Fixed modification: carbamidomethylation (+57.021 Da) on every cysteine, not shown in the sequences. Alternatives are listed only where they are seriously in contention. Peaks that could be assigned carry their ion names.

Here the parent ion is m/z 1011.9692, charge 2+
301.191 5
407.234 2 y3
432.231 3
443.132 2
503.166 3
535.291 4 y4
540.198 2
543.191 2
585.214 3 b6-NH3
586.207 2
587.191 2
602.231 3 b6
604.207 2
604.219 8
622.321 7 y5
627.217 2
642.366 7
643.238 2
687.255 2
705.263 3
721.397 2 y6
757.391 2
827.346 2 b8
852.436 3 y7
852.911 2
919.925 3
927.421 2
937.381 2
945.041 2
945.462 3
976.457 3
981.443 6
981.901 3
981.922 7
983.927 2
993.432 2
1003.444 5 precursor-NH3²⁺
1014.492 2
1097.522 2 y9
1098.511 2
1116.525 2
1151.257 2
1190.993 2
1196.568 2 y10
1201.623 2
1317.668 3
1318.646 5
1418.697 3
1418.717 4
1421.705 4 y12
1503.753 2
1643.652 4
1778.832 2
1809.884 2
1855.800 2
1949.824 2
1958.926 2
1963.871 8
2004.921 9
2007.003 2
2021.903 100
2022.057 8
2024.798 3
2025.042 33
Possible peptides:
- GQMGNNPQVNMMVSQM[Oxidation]LK: strong
Elemental formula: C81H139N25O27S4
Calculated monoisotopic mass: 2021.9155 Da
Error: +4.1 ppm

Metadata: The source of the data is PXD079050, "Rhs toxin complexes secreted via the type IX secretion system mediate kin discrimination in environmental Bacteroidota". Biological source: Chryseobacterium nematophagum. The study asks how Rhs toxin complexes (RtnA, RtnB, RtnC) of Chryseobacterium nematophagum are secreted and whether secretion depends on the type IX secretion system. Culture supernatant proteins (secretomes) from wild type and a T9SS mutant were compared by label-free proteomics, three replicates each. Experimental condition: material: culture supernatant (secreted proteins); time: overnight culture; extract: TCA precipitation. Proteins were cut into peptides with trypsin. The instrument in this experiment was timsTOF HT.